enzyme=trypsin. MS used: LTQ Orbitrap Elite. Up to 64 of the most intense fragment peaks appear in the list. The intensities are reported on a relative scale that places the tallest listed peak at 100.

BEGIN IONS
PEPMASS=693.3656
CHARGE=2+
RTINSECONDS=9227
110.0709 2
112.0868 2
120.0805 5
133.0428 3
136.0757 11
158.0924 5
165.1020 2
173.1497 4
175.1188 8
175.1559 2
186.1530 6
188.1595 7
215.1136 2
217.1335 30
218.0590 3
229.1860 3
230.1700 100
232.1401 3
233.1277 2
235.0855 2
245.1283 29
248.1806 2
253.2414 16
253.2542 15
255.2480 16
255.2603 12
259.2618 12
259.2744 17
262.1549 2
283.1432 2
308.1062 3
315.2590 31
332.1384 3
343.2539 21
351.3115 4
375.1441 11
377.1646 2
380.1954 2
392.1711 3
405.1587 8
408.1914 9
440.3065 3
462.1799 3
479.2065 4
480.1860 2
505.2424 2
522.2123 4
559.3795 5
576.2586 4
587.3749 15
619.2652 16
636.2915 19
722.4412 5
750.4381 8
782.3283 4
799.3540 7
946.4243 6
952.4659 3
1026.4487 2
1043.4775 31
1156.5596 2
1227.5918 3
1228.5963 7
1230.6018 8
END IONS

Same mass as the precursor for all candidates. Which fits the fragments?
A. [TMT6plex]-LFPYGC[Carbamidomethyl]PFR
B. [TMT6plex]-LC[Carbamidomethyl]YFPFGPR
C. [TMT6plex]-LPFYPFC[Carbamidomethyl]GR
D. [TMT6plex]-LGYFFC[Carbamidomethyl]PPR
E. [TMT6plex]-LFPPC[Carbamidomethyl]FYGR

Pick C, [TMT6plex]-LPFYPFC[Carbamidomethyl]GR.

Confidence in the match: very strong
Ions assigned:
112.0868 → immonium R-NH3
120.0805 → immonium F
133.0428 → immonium C(cam)
136.0757 → immonium Y
158.0924 → y1-NH3
175.1188 → y1
215.1136 → y2-NH3
230.1700 → tag ion
232.1401 → y2
315.2590 → a1
343.2539 → b1
375.1441 → y3-NH3
392.1711 → y3
405.1587 → internal PFC[Carbamidomethyl]
408.1914 → internal PFY
440.3065 → b2
462.1799 → internal PFC[Carbamidomethyl]G
505.2424 → internal PFYP
522.2123 → y4-NH3
559.3795 → a3
587.3749 → b3
619.2652 → y5-NH3
636.2915 → y5
722.4412 → a4
750.4381 → b4
782.3283 → y6-NH3
799.3540 → y6
946.4243 → y7
1026.4487 → y8-NH3
1043.4775 → y8